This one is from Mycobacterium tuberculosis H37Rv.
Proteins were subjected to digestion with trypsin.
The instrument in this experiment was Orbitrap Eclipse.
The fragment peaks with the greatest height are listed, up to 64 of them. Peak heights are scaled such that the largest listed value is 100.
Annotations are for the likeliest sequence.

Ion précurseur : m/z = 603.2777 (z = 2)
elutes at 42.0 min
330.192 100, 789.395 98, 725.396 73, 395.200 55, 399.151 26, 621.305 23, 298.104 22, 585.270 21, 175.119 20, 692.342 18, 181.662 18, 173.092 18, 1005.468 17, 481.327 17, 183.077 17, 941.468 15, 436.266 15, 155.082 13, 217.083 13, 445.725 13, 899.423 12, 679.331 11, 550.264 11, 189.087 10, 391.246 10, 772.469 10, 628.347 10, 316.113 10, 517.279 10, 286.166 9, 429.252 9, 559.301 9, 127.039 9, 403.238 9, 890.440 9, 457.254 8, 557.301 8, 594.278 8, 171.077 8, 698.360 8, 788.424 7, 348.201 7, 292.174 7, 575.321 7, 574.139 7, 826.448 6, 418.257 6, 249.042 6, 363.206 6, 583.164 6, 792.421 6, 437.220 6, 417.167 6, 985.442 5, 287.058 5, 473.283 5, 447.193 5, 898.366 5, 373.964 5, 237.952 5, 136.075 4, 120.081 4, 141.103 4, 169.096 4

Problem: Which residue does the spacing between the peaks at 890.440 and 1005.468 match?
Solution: The gap equals 115.028 and corresponds to aspartate (D), which has a residue mass of 115.027.

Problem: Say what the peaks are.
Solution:
* 175.119 = y1
* 550.264 = y4
* 621.305 = y5
* 692.342 = y6
* 789.395 = y7
* 395.200 = y7²⁺
* 890.440 = y8
* 445.725 = y8²⁺
* 1005.468 = y9
* 316.113 = b3
* 417.167 = b4
* 557.301 = y5-CH4SO
* 628.347 = y6-CH4SO
* 725.396 = y7-CH4SO
* 826.448 = y8-CH4SO
* 941.468 = y9-CH4SO
* 183.077 = b2-H2O
* 298.104 = b3-H2O
* 399.151 = b4-H2O
* 173.092 = a2
* 594.278 = parent-H2O²⁺
* 447.193 = int AM(+15.99)LD

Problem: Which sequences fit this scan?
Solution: EADTPAAM(+15.99)LDR, near certain

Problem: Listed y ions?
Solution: y1, y4, y5, y6, y7, y8 and y9.

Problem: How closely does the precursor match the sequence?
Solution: Error in ppm: +1.2 (calculated m/z 603.2770).